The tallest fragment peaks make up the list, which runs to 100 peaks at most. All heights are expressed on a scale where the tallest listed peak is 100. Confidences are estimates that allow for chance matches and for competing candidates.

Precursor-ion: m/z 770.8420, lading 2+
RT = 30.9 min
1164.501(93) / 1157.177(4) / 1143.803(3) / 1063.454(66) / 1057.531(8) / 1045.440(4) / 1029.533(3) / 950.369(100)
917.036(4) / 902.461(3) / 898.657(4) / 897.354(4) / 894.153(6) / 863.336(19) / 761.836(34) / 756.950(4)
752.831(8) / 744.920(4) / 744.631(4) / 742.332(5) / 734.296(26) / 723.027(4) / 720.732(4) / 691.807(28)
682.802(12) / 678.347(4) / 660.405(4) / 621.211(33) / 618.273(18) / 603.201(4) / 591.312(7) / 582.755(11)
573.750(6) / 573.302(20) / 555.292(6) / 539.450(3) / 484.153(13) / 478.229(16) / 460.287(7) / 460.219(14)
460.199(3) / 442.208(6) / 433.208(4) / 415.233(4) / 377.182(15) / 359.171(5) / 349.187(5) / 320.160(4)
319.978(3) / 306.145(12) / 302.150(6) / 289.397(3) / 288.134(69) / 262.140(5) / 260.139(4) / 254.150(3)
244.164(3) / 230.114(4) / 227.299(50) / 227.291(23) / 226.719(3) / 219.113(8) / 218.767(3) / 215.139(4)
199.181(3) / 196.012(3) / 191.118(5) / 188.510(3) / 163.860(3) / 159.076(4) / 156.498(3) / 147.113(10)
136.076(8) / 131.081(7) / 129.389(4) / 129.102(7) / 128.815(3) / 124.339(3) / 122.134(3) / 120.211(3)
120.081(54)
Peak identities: y1 +K at 147.113; y2 +D at 262.140; y3 +C[Cysteinyl] at 484.153; y4 +H at 621.211; y5 +L at 734.296; y6 +E at 863.336; y7 +S at 950.369; y8 +L at 1063.454; y9 +T at 1164.501; y9++ at 582.755; y10++ +A at 618.273; y11++ +F at 691.807; y12++ +T at 742.332; b2 +GT at 159.076; b3 +F at 306.145; b4 +A at 377.182; b5 +T at 478.229; b6 +L at 591.312; b7 +S at 678.347; b10 +ELH at 1057.531; y1-H2O at 129.102; y4-H2O at 603.201; y8-H2O at 1045.440; y9-H2O++ at 573.750; y11-H2O++ at 682.802; b3-H2O at 288.134; b4-H2O at 359.171; b5-H2O at 460.219; b6-H2O at 573.302; b9-H2O at 902.461; a2 at 131.081; a4 at 349.187; a10 at 1029.533; parent-H2O++ at 761.836; int FA-CO at 191.118; int TL at 215.139; int FA at 219.113; int TFA-H2O at 302.150; int TFA at 320.160; imm. F at 120.081
Proposed peptide: GTFATLSELHC[Cysteinyl]DK
Certainty: very likely
Lower-ranked matches: none
Precursor error: -0.2 ppm
Share of listed intensity explained: 77%
Bond coverage: 12 of 12
From protein: Hemoglobin subunit beta (HBB, P68871)
Residues: 84-96
Species: Homo sapiens
Order not shown by the fragments: none

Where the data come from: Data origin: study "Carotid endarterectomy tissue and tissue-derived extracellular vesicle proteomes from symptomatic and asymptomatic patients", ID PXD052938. Origin (species): Homo sapiens. The proteins underwent trypsin digestion. The spectra come from Orbitrap Exploris 480, and fragmentation was by HCD.